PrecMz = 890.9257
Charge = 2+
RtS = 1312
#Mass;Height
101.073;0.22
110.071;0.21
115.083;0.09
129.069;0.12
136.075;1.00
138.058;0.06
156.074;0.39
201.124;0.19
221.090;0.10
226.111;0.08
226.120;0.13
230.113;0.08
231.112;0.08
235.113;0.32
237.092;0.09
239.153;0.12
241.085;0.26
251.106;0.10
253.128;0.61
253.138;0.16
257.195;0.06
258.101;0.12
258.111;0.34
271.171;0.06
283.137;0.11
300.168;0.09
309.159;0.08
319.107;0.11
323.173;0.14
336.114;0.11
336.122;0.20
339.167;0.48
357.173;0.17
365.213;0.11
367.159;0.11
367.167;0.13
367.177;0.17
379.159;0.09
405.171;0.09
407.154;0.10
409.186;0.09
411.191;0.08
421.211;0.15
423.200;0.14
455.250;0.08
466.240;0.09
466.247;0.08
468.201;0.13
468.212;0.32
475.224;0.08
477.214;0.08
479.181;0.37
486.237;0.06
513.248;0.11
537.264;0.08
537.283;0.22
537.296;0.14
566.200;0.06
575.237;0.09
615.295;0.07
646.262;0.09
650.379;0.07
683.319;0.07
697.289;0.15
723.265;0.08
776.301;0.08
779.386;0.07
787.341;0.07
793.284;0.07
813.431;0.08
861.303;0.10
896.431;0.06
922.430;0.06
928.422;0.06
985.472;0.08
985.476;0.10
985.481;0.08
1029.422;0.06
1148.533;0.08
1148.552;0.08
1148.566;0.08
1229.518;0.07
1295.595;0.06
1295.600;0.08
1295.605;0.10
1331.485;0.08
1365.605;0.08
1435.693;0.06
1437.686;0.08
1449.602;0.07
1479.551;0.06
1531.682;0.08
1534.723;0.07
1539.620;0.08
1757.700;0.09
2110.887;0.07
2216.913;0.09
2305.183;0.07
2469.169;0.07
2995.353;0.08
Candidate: EVQEFYGDYIAVNPH (98%)
Mods: none | Calculated mass: 1779.8104 Da | Mass error: +14.8 ppm | Cleavages seen: 12 of 14 | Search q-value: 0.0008 | Protein: Vacuolar protein sorting-associated protein 45 (VPS45, Q9NRW7) | Location: 121-135 | Neutral mass: 1779.837 Da | Residues the ladder does not order: E1-Q3
Matched peaks: 136.075: imm Y | 253.128: y2 | 339.167: b3-18 | 156.074: y1 | 468.212: b4-18 | 537.283: y5 | 101.073: imm Q | 110.071: imm H | 336.122: internal YGD | 201.124: a2 | 357.173: b3 | 367.177: y3 | 1295.605: y11 | 405.171: internal QEF | 466.240: y4 | 985.472: y9 | 813.431: y7 | 1148.533: y10 | 1534.723: y13-18 | 615.295: b5-18 | 650.379: y6 | 486.237: b4 | 928.422: y8

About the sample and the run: In terms of species, the sample is from Homo sapiens. Sample details: run type: fraction series; strain: IHW09061; material: HLA-homozygous B lymphoblastoid cells; medium: RPMI with 15% fetal bovine serum and sodium pyruvate; extract: HLA-DQ-bound peptides (SPVL3 antibody affinity eluate); fraction: RP-HPLC fraction 22. Measurement was carried out with no protease digestion. The data come from TripleTOF 5600.